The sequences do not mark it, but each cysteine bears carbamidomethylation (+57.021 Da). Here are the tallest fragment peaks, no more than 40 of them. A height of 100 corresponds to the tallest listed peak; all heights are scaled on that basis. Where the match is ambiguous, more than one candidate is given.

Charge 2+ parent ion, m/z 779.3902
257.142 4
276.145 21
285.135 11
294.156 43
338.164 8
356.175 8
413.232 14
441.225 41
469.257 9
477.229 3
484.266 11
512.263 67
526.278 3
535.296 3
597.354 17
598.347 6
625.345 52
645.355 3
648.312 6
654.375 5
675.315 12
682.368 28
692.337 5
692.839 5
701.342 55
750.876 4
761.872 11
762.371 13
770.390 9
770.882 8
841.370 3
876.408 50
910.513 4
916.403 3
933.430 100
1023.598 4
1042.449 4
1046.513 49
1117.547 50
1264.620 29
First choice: GVHFALGPMMNIDR, near certain, 99%
Modified residues: none
Theoretical neutral mass: 1556.7592 Da
Matched intensity: 88%
Bonds covered: 9 of 13
Observed mass: 1556.766 Da
Order not fixed by the main ion series: P8-M9, M10-D13
Fragment annotation:
- y5, 648.312
- y7, 876.408
- y8, 933.430
- y9, 1046.513
- y10, 1117.547
- y11, 1264.620
- y12(2+), 701.342
- y13(2+), 750.876
- b3, 294.156
- b4, 441.225
- b5, 512.263
- b6, 625.345
- b7, 682.368
- b13(2+), 692.337
- y8-NH3, 916.403
- b3-H2O, 276.145
- a4, 413.232
- a5, 484.266
- a6, 597.354
- a7, 654.375
- int(HF-CO), 257.142
- int(HF), 285.135
- int(HFA), 356.175
- int(HFAL), 469.257
- b13(2+) 13C, 692.839

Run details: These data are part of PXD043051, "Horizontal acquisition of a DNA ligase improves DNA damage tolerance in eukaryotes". The sample analysed here came from Adineta vaga. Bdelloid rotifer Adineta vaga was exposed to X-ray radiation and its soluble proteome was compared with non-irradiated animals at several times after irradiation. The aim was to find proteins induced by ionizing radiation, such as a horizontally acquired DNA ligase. The protein sample was treated with trypsin for digestion. Source instrument: timsTOF Pro.